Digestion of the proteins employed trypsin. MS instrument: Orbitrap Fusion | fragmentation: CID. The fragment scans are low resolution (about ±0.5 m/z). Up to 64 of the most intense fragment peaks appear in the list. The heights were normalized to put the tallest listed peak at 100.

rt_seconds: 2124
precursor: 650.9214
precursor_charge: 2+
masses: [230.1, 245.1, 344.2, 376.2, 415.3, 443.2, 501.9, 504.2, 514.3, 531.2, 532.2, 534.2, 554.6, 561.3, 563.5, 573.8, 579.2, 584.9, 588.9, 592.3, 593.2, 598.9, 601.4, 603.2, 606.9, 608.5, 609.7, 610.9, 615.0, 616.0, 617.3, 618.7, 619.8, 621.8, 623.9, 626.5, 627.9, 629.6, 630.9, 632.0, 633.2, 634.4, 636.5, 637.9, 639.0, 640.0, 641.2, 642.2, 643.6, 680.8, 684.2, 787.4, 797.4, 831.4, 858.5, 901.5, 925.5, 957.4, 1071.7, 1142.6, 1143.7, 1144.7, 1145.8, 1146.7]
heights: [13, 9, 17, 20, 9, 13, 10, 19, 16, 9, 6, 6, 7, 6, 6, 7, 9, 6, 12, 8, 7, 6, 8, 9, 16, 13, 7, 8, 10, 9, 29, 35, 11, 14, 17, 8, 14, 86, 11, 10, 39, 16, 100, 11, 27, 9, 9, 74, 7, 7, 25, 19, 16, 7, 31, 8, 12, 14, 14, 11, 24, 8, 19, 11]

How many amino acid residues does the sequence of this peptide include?
7 residues long.

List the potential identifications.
{"[TMT6plex]-NVAK[Acetyl]LQK[TMT6plex]": "99%"}

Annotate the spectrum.
376.2 = y_1; 504.2 = y_2; 617.3 = y_3; 787.4 = y_4; 858.5 = y_5; 344.2 = b_1; 443.2 = b_2; 514.3 = b_3; 684.2 = b_4; 797.4 = b_5; 925.5 = b_6; 415.3 = a_2; 642.2 = parent-H2O++

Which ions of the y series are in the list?
y1, y2, y3, y4 and y5.

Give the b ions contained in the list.
b1, b2, b3, b4, b5 and b6.

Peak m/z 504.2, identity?
At m/z 504.2: y_2, corresponding to the last 2 residues (QK), charge 1+.